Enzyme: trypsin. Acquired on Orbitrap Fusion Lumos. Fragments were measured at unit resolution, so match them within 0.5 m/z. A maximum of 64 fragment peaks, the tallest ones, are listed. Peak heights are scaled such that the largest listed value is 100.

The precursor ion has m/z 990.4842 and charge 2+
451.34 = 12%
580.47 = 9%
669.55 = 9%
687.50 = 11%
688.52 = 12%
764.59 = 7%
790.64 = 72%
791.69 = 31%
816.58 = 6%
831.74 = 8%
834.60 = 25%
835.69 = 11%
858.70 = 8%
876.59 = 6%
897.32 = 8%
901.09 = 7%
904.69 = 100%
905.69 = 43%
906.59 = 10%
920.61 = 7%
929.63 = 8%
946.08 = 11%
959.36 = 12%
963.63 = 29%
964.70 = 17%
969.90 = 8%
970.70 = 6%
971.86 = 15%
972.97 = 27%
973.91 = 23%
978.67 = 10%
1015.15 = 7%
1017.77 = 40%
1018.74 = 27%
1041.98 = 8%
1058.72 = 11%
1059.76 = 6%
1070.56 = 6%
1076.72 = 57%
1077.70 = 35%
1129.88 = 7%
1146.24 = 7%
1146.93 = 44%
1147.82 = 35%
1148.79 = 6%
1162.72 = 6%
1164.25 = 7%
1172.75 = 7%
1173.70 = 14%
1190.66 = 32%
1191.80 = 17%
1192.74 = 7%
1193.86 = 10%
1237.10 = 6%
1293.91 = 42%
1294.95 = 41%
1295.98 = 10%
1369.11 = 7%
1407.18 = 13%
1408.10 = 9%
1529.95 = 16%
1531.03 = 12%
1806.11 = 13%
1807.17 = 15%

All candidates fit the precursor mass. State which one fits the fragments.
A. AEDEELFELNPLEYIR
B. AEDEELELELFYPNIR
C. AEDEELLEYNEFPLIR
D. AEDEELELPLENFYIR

A.

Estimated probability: 99%
Peaks accounted for: {"y(3)+": 451.34, "y(4)+": 580.47, "b(6)-H2O+": 669.55, "b(6)+": 687.50, "y(6)+": 790.64, "y(6)+ 13C": 791.69, "b(7)-H2O+": 816.58, "b(7)+": 834.60, "b(7)+ 13C": 835.69, "y(7)+": 904.69, "y(7)+ 13C": 905.69, "b(8)+": 963.63, "b(8)+ 13C": 964.70, "y(8)+": 1017.77, "y(8)+ 13C": 1018.74, "b(9)-H2O+": 1058.72, "b(9)-H2O+ 13C": 1059.76, "b(9)+": 1076.72, "b(9)+ 13C": 1077.70, "y(9)-NH3+": 1129.88, "y(9)+": 1146.93, "y(9)+ 13C": 1147.82, "a(10)+": 1162.72, "b(10)-H2O+": 1172.75, "b(10)-NH3+": 1173.70, "b(10)+": 1190.66, "b(10)+ 13C": 1191.80, "y(10)+": 1293.91, "y(10)+ 13C": 1294.95, "y(11)+": 1407.18, "y(11)+ 13C": 1408.10, "b(13)+": 1529.95, "b(13)+ 13C": 1531.03, "b(15)+": 1806.11, "b(15)+ 13C": 1807.17}